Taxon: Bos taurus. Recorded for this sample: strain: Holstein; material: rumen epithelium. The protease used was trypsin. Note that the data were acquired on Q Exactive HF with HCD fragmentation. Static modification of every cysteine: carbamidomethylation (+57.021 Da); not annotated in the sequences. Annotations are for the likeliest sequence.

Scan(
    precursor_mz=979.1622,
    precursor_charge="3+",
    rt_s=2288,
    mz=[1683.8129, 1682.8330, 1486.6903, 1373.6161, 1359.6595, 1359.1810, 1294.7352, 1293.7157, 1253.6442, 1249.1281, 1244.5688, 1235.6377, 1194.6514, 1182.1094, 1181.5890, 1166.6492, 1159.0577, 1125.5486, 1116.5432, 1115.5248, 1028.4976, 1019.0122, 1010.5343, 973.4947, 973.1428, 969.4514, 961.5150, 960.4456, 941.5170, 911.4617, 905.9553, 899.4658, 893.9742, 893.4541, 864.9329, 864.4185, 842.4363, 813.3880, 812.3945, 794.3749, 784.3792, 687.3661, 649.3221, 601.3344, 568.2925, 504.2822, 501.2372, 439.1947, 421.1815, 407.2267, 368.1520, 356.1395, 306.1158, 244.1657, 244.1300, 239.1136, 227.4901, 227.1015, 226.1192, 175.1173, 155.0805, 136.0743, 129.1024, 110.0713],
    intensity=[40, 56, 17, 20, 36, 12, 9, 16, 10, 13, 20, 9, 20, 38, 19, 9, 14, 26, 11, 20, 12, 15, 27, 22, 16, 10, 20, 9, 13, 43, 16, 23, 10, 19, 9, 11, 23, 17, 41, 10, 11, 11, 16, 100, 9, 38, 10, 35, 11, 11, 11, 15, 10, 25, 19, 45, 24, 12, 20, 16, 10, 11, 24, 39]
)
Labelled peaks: 407.23 is y3 +PYK | 504.28 is y4 +P | 601.33 is y5 +P | 842.44 is y8 +PGS | 899.47 is y9 +G | 1028.50 is y10 +E | 1115.52 is y11 +S | 1244.57 is y12 +E | 1373.62 is y13 +E | 1486.69 is y14 +L | 1682.83 is y16 +PV | 905.96 is y17++ +K | 1249.13 is y23++ | 239.11 is b2 +HT | 368.15 is b3 +E | 439.19 is b4 +A | 649.32 is b6 +PL | 812.39 is b7 +Y | 911.46 is b8 +V | 1010.53 is b9 +V | 1125.55 is b10 +D | 1253.64 is b11 +K | 1019.01 is b18++ | 129.10 is y1-H2O | 244.13 is y4-NH3++ | 784.38 is y15-H2O++ | 421.18 is b4-H2O | 794.37 is b7-H2O | 893.45 is b8-H2O | 1235.64 is b11-H2O | 1159.06 is b22-H2O++ | 973.14 is precursor-H2O+++ | 973.49 is precursor-NH3+++ | 155.08 is GP internal | 568.29 is PVLEE internal | 687.37 is PLYVVD internal | 110.07 is imm. H | 136.07 is imm. Y
Peptide matches:
- HTEAPLYVVDKPVLEESEGPGSPPPYK | 99%
Modified residues: none
Molecular formula: C134H203N31O43
Error: -0.1 ppm
Bonds covered: 19 of 26
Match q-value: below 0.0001
Source protein: Inactive tyrosine-protein kinase 7 (PTK7, A0AAA9SE56)
Location: 680-706
Measured neutral mass: 2934.465 Da
Residues the ladder does not order: H1-T2, P5-L6, P12-V13, P20-S22, P25-K27